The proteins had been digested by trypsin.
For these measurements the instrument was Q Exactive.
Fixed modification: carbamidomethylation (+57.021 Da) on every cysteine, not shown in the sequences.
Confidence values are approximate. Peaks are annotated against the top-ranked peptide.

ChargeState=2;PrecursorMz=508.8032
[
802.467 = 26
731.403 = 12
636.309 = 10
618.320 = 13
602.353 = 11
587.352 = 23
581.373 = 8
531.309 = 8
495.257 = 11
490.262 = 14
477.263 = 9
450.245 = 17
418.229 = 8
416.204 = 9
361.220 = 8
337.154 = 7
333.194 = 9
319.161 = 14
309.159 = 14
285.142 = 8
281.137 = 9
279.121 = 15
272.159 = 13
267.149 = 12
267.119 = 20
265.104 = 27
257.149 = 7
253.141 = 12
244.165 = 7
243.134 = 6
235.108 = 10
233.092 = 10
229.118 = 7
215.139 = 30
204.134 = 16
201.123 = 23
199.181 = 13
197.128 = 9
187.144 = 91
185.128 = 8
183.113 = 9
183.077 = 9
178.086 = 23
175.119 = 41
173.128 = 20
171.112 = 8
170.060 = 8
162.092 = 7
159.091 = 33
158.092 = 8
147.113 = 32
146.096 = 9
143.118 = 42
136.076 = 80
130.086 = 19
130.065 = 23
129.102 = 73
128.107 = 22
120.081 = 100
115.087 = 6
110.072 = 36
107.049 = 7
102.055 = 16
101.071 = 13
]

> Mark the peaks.
147.113 [y1], 204.134 [y2], 319.161 [y3], 418.229 [y4], 531.309 [y5], 602.353 [y6], 802.467 [y8], 215.139 [b2], 129.102 [y1-H2O], 130.086 [y1-NH3], 197.128 [b2-H2O], 187.144 [a2], 272.159 [internal-SLA]

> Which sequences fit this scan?
1. TLSLALVDGK 99%

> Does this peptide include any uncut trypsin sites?
Zero missed sites.

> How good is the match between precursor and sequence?
Calc. m/z 508.8030, error +0.5 ppm.

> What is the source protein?
Protein ROOT HAIR DEFECTIVE 3 homolog (LOC107810746, A0A1S4BQ78, Nicotiana tabacum), residues 606 to 615.